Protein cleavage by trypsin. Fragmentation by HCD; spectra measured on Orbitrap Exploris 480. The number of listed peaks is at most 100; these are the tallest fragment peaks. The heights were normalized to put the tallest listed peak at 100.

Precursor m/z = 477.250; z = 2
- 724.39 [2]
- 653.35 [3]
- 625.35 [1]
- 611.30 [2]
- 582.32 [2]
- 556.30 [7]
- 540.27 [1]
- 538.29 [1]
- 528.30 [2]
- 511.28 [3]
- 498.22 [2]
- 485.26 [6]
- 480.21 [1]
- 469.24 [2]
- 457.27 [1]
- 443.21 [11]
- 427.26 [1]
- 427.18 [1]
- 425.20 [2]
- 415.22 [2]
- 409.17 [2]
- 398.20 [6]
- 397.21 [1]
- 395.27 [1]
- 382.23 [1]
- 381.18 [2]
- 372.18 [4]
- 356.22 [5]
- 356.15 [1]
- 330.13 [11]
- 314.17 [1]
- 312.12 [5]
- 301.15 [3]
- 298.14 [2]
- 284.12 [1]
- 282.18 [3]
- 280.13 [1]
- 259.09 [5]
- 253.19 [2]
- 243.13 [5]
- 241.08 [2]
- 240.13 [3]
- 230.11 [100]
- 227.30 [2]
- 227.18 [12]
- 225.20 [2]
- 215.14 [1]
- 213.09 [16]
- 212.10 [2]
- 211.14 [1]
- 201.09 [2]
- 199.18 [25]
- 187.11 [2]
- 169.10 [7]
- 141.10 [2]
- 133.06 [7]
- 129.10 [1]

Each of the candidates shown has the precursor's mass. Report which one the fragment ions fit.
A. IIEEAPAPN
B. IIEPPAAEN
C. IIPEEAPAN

A, which is IIEEAPAPN. Looking at matched b and y ions, we get 11 for A, 3 for B and 5 for C.

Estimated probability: 99%
Identified fragments: 230.11 -> y2; 199.18 -> a2; 213.09 -> y2-NH3; 227.18 -> b2; 330.13 -> int(EEA); 443.21 -> int(IEEA); 169.10 -> int(AP); 556.30 -> b5; 133.06 -> y1; 398.20 -> y4; 485.26 -> b4; 312.12 -> int(EEA-H2O); 243.13 -> int(IE); 356.22 -> b3; 259.09 -> int(EE); 372.18 -> int(IEE); 653.35 -> b6; 240.13 -> int(APA); 301.15 -> y3; 528.30 -> a5; 141.10 -> int(AP-CO); 469.24 -> y5; 212.10 -> y2-H2O; 201.09 -> int(EA); 724.39 -> b7; 298.14 -> int(EAP); 381.18 -> y4-NH3; 241.08 -> int(EE-H2O); 427.18 -> int(EEAP); 284.12 -> y3-NH3; 457.27 -> a4; 280.13 -> int(EAP-H2O); 538.29 -> b5-H2O; 215.14 -> int(IE-CO); 625.35 -> a6